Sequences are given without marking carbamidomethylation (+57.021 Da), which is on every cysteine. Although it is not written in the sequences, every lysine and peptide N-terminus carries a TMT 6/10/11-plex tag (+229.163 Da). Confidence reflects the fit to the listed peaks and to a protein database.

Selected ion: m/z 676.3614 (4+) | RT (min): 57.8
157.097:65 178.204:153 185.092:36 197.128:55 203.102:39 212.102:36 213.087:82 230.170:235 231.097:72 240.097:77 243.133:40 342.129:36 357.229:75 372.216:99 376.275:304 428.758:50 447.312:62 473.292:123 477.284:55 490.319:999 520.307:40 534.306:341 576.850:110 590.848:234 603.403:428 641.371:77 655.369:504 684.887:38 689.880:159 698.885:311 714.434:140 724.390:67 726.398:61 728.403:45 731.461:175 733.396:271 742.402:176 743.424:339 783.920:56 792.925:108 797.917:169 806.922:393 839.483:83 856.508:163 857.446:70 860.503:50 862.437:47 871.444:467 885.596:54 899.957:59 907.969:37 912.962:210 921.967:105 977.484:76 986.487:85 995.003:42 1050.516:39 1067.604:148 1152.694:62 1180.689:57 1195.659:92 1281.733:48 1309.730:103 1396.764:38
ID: IREDLPNLESSEETEQINK - very strong, 99%
Modified residues: only the fixed ones; Formula: C109[13C]8H194N28[15N]2O42; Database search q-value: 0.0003; Protein match: Vacuolar protein sorting-associated protein 35 (Vps35, Q9EQH3); Order not shown by the fragments: I1-D4
What each peak is: {"203.102": "internal ET-CO", "212.102": "internal PN", "213.087": "internal ET-H2O", "230.170": "whole tag", "231.097": "internal ET", "243.133": "internal LE", "372.216": "b4²⁺", "376.275": "y1", "428.758": "b5²⁺", "473.292": "y2-NH3", "477.284": "b6²⁺", "490.319": "y2", "534.306": "b7²⁺", "590.848": "b8²⁺", "603.403": "y3", "655.369": "b9²⁺", "689.880": "b10-H2O²⁺", "698.885": "b10²⁺", "714.434": "y4-NH3", "726.398": "b4-NH3", "731.461": "y4", "733.396": "b11-H2O²⁺", "742.402": "b11²⁺", "743.424": "b4", "797.917": "b12-H2O²⁺", "806.922": "b12²⁺", "839.483": "b5-NH3", "856.508": "b5", "860.503": "y5", "862.437": "b13-H2O²⁺", "871.444": "b13²⁺", "912.962": "b14-H2O²⁺", "921.967": "b14²⁺", "977.484": "b15-H2O²⁺", "986.487": "b15²⁺", "1050.516": "b16²⁺", "1067.604": "b7", "1152.694": "a8", "1180.689": "b8", "1281.733": "a9", "1309.730": "b9", "1396.764": "b10"}

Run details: Origin (species): Mus musculus. Recorded for this sample: run type: fraction series; material: liver; genotype: Hlcs floxed; time: 24 h fasted; tmt mix: eGFP-injected control and iCre-injected Hlcs liver knockout; fraction: 18. For digestion, trypsin was used. These are HCD spectra acquired on Orbitrap Fusion Lumos.